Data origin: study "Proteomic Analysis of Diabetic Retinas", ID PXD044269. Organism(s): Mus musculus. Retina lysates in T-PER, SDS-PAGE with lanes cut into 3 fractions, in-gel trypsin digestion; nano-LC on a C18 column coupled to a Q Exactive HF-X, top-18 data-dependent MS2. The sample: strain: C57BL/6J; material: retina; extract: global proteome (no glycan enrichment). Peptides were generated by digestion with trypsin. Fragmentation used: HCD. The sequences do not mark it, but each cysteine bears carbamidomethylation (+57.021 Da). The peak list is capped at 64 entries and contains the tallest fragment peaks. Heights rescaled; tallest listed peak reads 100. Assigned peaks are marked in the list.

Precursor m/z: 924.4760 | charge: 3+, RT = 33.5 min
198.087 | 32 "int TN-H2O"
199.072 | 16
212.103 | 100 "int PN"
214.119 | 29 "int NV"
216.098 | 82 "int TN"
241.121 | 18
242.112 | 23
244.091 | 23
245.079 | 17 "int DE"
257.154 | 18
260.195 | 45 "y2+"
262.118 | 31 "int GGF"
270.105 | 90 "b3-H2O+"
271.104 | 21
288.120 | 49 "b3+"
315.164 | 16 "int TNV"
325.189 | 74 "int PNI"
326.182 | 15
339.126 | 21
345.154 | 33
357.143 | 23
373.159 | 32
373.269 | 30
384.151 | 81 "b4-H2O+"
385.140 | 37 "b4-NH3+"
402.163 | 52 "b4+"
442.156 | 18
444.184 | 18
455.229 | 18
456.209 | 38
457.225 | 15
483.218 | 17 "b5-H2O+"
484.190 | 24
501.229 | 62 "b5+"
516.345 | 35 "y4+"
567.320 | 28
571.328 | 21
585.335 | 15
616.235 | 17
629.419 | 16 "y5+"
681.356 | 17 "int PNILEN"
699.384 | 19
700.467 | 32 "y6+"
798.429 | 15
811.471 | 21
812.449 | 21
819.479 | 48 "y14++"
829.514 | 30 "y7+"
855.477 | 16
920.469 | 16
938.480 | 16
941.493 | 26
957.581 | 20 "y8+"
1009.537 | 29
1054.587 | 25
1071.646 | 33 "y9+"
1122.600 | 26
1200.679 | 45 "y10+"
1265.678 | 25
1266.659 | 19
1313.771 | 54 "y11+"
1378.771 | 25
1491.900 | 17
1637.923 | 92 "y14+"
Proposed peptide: DATNVGDEGGFAPNILENKEALE(me)LLK
Match confidence: 0.85
Also possible: something else (prob. 0.15)
Formula: C121H195N31O43 | Species: Mus musculus